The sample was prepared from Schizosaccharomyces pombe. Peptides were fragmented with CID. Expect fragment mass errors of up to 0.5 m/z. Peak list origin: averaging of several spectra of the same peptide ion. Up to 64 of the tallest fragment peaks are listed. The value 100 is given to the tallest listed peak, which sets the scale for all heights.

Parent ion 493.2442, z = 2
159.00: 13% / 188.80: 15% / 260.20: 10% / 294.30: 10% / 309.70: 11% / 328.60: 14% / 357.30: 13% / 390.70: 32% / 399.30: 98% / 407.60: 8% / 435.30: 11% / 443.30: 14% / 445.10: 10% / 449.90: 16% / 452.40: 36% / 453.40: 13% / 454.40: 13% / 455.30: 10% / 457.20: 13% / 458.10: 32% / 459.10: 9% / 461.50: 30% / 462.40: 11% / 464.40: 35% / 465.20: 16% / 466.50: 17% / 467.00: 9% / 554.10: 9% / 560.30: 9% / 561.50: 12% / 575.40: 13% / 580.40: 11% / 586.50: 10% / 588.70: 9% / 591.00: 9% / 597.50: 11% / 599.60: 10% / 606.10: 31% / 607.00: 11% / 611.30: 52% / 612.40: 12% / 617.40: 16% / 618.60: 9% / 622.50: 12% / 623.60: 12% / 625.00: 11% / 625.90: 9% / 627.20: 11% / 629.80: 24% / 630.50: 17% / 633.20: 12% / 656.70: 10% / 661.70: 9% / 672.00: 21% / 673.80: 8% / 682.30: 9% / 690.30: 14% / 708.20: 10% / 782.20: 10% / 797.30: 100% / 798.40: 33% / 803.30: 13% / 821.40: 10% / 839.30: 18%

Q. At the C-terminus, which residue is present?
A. Lysine, symbol K.

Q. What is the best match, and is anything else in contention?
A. STWM[Oxidation]GFIK (99%)

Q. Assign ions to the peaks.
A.
  260.20 y2
  464.40 y4
  611.30 y5
  797.30 y6
  399.30 y6 2+
  449.90 y7 2+
  839.30 b7
  708.20 b6-H2O
  159.00 imm. W
  612.40 y5 M+1
  798.40 y6 M+1

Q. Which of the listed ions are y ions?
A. y2, y4, y5, y6 and y7.